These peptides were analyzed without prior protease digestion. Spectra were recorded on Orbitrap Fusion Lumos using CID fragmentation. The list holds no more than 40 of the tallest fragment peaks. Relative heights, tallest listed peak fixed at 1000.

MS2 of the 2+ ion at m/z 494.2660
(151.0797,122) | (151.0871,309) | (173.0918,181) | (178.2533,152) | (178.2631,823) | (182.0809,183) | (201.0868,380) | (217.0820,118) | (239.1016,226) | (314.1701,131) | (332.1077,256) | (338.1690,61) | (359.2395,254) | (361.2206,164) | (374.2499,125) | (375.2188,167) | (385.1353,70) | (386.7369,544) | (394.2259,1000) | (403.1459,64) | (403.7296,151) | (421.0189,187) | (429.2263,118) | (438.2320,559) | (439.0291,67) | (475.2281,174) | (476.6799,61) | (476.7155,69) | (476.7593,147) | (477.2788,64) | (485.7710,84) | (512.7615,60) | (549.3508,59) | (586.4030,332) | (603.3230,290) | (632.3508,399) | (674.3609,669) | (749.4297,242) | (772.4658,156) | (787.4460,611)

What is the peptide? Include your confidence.
AEIAKHVGY
How sure: very strong

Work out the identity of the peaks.
ion	m/z
y7++	394.2259
y6	674.3609
y7	787.4460
b6-H2O	632.3508
b2	201.0868
y5	603.3230
b7	749.4297
y2	239.1016
y1	182.0809
a2	173.0918
y4	475.2281
b7++	375.2188
b8++	403.7296
b3	314.1701
y3	338.1690

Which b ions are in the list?
b2, b3, b7 and b8.

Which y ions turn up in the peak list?
y1, y2, y3, y4, y5, y6 and y7.